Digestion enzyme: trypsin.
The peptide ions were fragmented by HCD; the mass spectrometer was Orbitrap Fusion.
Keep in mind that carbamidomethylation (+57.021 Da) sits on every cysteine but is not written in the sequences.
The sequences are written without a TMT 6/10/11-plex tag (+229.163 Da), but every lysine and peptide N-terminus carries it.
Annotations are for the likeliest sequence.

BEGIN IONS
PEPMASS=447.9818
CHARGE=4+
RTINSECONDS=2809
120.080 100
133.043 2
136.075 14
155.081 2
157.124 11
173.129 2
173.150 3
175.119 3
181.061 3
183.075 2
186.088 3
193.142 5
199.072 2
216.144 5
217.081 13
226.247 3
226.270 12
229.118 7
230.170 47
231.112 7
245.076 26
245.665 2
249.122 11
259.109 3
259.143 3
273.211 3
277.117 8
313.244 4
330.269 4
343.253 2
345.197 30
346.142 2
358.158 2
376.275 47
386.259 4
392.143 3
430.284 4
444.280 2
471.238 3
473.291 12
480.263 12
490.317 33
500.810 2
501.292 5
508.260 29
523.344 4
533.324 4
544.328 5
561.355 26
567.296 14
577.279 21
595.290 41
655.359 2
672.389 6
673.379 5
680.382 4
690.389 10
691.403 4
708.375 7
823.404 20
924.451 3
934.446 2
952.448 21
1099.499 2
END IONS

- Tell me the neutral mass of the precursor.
  In daltons, 1787.898, from (m/z − 1.00728) × 4.

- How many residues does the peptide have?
  11 residues in total.

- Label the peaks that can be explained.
  y1 376.28, y2 490.32, y2 2+ 245.67, y3 561.36, y4 690.39, b1 345.20, b2 508.26, b3 595.29, b4 708.38, b5 823.40, b6 952.45, b7 1099.50, y2-NH3 473.29, y3-NH3 544.33, y4-H2O 672.39, y4-NH3 673.38, b3-H2O 577.28, a2 480.26, a3 567.30, a4 680.38, a6 924.45, internal AN 186.09, internal DE-CO 217.08, internal LD 229.12, internal DE 245.08, internal EF-CO 249.12, internal EF-H2O 259.11, internal EF 277.12, internal LDE 358.16, internal DEF 392.14, Imm-F 120.08, Imm-Y 136.08, cleaved tag 230.17

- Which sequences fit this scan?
  DYSLDEFEANK
P(correct): 99%

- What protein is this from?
  Myoferlin (MYOF, Q9NZM1), residues 1704 to 1714.